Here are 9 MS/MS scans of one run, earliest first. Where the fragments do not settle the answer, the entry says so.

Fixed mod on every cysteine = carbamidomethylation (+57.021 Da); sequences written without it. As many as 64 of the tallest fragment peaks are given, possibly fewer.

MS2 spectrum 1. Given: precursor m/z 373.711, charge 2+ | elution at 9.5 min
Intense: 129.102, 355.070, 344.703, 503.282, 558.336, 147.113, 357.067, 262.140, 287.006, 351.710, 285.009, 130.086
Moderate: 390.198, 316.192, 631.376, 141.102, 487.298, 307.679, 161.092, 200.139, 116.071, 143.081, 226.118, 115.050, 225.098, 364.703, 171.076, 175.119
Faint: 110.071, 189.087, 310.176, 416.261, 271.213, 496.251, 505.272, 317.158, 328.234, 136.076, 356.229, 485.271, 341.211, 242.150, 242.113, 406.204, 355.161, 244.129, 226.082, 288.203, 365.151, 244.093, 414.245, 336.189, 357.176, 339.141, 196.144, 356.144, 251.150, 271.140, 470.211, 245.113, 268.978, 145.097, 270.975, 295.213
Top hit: STAAQIR, 0.85 or something unlisted, 0.15
Peak identities:
- 161.092: a2
- 171.076: b2-H2O
- 175.119: y1
- 189.087: b2
- 242.113: b3-H2O
- 288.203: y2
- 364.703: parent-H2O++
- 416.261: y3
- 487.298: y4
- 558.336: y5

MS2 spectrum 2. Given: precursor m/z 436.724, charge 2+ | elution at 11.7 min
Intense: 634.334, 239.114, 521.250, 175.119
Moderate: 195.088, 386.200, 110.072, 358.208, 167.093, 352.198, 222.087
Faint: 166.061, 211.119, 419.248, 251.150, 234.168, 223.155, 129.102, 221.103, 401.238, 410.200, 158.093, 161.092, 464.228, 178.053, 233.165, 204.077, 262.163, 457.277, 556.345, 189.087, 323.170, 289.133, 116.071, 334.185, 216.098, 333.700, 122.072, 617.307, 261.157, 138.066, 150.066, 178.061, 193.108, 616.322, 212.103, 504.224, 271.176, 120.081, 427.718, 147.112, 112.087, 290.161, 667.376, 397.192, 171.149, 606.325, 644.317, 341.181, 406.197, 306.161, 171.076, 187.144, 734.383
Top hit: THLGGTMR, 0.95
Peak identities:
- 110.072: imm. H
- 112.087: imm. R-NH3
- 158.093: y1-NH3
- 175.119: y1
- 211.119: a2
- 216.098: int GGT
- 221.103: b2-H2O
- 223.155: int HL-CO
- 239.114: b2
- 251.150: int HL
- 289.133: y2-NH3
- 306.161: y2
- 334.185: b3-H2O
- 352.198: b3
- 386.200: y7++
- 427.718: parent-H2O++
- 464.228: y4
- 504.224: y5-NH3
- 521.250: y5
- 616.322: y6-H2O
- 617.307: y6-NH3
- 634.334: y6

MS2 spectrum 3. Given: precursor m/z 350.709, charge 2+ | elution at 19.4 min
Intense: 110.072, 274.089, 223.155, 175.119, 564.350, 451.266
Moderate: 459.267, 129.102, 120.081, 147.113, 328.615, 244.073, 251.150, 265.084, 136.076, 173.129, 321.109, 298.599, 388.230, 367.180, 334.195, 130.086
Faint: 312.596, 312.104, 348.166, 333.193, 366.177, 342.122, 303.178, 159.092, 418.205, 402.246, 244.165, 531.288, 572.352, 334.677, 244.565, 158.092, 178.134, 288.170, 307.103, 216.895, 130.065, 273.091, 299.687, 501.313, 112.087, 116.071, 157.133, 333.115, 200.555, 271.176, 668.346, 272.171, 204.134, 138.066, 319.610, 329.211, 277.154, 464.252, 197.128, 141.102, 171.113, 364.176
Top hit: GALGVGAR, 0.90
Peak identities:
- 112.087: imm. R-NH3
- 158.092: y1-NH3
- 175.119: y1
- 303.178: y3
- 402.246: y4
- 459.267: y5
- 572.352: y6

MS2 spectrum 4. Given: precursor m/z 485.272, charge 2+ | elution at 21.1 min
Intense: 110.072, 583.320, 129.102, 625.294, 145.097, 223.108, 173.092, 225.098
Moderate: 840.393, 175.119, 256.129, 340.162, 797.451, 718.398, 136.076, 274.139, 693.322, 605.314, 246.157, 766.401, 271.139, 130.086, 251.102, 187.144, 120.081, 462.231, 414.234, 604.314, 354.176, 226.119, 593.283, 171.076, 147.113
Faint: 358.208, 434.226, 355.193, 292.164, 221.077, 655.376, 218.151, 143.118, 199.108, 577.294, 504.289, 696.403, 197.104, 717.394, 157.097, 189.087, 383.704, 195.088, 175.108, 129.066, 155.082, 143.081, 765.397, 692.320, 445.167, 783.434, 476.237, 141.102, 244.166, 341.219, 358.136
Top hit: unassigned

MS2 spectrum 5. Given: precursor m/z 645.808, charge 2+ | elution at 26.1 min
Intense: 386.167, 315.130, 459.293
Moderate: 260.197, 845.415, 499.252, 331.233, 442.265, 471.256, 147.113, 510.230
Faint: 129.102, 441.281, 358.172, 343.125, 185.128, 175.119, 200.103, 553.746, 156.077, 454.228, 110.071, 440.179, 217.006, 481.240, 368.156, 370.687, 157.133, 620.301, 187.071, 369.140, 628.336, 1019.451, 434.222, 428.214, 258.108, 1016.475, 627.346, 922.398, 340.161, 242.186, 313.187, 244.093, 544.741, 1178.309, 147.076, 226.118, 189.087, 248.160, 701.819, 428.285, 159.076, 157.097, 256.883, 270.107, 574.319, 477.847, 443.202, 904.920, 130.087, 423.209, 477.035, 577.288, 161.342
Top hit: no reliable match

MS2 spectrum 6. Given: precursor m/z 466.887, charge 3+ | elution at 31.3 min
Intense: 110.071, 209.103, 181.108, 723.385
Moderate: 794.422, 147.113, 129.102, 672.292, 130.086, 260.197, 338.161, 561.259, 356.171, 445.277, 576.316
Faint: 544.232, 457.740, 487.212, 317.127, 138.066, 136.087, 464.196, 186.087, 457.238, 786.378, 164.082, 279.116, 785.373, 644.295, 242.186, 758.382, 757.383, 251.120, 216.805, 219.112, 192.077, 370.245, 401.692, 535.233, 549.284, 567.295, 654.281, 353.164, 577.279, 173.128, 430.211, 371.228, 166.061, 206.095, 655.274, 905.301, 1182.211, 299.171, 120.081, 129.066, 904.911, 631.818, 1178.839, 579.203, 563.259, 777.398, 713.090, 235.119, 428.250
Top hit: unknown
Seems to contain ions of: HAFMGQLK, charge 2, m/z 466.24; its peaks: y1 147.113, b2 209.103, y2 260.197, b3 356.171, y4 445.277, b4 487.212, b5 544.232, y5 576.316, b6 672.292, y6 723.385, b7 785.373, y7 794.422

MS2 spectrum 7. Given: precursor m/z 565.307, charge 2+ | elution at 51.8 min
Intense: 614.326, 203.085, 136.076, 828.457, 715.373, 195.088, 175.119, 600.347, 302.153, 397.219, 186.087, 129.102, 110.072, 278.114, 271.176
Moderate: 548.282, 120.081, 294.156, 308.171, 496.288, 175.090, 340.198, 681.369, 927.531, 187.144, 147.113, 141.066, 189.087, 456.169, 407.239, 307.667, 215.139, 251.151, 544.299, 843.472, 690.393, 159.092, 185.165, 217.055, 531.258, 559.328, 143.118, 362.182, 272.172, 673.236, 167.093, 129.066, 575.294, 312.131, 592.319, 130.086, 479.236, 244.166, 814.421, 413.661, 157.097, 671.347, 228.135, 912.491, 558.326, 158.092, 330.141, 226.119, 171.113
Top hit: MAVITPGGVER, 0.80 or something unlisted, 0.20
Peak identities:
- 158.092: y1-NH3
- 175.090: a2
- 175.119: y1
- 203.085: b2
- 302.153: b3
- 307.667: y6++
- 614.326: y6
- 715.373: y7
- 828.457: y8
- 927.531: y9

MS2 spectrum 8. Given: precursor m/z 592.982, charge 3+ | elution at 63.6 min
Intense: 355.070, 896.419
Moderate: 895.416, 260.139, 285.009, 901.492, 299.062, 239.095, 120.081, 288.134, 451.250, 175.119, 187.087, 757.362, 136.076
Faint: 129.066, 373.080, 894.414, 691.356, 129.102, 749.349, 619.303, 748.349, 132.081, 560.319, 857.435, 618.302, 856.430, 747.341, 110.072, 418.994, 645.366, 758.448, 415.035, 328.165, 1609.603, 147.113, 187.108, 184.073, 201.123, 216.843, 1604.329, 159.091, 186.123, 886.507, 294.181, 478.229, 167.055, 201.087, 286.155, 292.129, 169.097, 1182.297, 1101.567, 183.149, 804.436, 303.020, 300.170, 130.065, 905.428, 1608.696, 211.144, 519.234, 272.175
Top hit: VSAGYVVAEPLMNK[GG]GK, 0.90
Peak identities:
- 129.102: y1-H2O
- 136.076: imm. Y
- 147.113: y1
- 169.097: b2-H2O
- 186.123: y2-H2O
- 187.108: b2
- 451.250: y7++
- 478.229: b5
- 560.319: y4
- 691.356: y5
- 804.436: y6
- 901.492: y7
- 1101.567: y9

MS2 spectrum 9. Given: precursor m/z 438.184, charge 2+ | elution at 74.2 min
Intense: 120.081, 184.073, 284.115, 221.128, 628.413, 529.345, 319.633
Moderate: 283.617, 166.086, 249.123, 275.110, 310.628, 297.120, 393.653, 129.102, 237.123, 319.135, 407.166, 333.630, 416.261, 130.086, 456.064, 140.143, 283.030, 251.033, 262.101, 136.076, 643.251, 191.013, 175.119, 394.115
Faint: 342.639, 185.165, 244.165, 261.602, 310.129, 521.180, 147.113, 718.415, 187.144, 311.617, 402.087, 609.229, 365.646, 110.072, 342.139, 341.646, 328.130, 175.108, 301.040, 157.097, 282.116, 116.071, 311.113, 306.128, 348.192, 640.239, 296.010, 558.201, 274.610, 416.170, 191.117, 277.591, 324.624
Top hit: unidentified

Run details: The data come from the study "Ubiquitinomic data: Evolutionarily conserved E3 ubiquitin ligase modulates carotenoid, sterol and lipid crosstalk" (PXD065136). The sample was obtained from Phaffia rhodozyma. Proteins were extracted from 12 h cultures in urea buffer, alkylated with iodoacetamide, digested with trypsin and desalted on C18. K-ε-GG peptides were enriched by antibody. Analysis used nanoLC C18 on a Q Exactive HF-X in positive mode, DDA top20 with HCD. Conditions of this sample: strain: CBS 6938; genotype: wild type; material: cells; time: 12 h culture; extract: K-ε-GG ubiquitin remnant peptide enrichment. Cleaved with trypsin. Fragment spectra were generated by HCD and measured on Q Exactive HF-X.